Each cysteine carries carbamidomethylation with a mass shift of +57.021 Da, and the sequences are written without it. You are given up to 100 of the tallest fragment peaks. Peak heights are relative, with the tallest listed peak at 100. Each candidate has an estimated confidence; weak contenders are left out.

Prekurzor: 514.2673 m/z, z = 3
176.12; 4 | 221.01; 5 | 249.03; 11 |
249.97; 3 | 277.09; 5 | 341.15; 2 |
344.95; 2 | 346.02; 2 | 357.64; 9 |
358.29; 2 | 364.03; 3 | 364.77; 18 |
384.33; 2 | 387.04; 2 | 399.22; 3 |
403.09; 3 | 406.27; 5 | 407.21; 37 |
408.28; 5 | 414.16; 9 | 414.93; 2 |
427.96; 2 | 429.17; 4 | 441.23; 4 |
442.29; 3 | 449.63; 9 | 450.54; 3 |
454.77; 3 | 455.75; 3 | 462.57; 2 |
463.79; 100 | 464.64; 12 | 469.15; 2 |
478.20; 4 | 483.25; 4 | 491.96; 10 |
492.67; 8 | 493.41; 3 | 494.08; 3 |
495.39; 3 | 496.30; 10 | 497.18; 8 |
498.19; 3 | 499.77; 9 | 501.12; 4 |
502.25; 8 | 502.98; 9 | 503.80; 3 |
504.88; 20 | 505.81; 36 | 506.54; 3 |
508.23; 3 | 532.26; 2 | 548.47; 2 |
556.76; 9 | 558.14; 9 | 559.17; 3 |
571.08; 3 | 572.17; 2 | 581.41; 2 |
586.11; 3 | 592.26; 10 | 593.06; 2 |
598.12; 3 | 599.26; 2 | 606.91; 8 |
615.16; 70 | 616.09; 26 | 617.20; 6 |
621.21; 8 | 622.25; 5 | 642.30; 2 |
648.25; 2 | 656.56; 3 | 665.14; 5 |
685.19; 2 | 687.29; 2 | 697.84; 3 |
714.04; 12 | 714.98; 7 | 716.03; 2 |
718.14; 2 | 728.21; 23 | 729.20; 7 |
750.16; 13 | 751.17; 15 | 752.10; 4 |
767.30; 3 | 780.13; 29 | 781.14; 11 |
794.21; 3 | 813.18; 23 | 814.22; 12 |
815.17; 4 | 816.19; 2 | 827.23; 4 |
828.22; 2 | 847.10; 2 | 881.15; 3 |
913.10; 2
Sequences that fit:
- RGWDAQVLGEAPNK, near certain
Modifications: none
Chemical formula: C67H105N21O21
Monoisotopic mass: 1539.7794 Da
Precursor error: +0.4 ppm
Intensity explained: 51%
Cleavages seen: 7 of 13
From protein: phosphoglycerate mutase (2,3-diphosphoglycerate-independent) (KP509_03G047400, A0A8T2V3S1)
Protein's organism: Ceratopteris richardii
Measured neutral mass: 1539.780 Da
Fragment assignments:
429.17	y(4)
558.14	y(5)
615.16	y(6)
728.21	y(7)
364.77	y(7)++
827.23	y(8)
414.16	y(8)++
478.20	y(9)++
586.11	b(5)
714.04	b(6)
357.64	b(6)++
813.18	b(7)
407.21	b(7)++
463.79	b(8)++
491.96	b(9)++
556.76	b(10)++
592.26	b(11)++
598.12	y(6)-NH3
559.17	y(5) isotope
616.09	y(6) isotope
714.98	b(6) isotope
729.20	y(7) isotope
814.22	b(7) isotope
828.22	y(8) isotope

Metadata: Sample origin: Ceratopteris richardii. Sample details: run type: fraction series; material: frond extract; extract: native extract, size exclusion chromatography. Proteolytic enzyme: trypsin. The peptides were measured on Orbitrap Fusion. Fragment masses are of low resolution, good to about 0.5 m/z.